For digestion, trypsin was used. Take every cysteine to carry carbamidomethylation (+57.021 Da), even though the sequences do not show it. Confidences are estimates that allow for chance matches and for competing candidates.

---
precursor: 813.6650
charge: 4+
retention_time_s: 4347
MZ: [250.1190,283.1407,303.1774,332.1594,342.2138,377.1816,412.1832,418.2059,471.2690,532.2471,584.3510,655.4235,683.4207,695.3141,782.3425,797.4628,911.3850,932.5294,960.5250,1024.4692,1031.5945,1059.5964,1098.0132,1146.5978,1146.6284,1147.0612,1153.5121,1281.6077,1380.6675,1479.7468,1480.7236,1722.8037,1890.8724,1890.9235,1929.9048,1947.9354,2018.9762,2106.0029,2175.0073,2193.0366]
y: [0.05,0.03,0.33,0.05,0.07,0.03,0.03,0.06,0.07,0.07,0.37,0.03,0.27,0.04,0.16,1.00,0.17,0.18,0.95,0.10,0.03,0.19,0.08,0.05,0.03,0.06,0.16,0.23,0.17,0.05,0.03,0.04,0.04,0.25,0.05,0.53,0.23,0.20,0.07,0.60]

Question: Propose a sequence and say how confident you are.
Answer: RGASVIVNYVSSAGPANEVVKEIESYNN[Deamidated]GAR (0.98)

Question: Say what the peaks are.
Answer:
y3: 303.1774
y4: 418.2059
y5: 532.2471
y6: 695.3141
y7: 782.3425
y8: 911.3850
y9: 1024.4692
y10: 1153.5121
y11: 1281.6077
y12: 1380.6675
y13: 1479.7468
y17: 1890.9235
y18: 1947.9354
y19: 2018.9762
y20: 2106.0029
y21: 2193.0366
b5: 471.2690
b6: 584.3510
b7: 683.4207
b7^2+: 342.2138
b8: 797.4628
b9: 960.5250
b10: 1059.5964
b11: 1146.6284
a7: 655.4235
a9: 932.5294
a10: 1031.5945
PAN internal: 283.1407
VNY internal: 377.1816
PANE internal: 412.1832

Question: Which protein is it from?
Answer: Putative tetrahydroxynaphthalene reductase (teh, A7DWM4), residues 35 to 65.

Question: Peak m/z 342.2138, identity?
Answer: The identity of the m/z 342.2138 peak is b7^2+: the first 7 residues (RGASVIV), charge 2+.

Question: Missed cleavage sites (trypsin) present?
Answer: Missed sites: 2, after R1 and K21.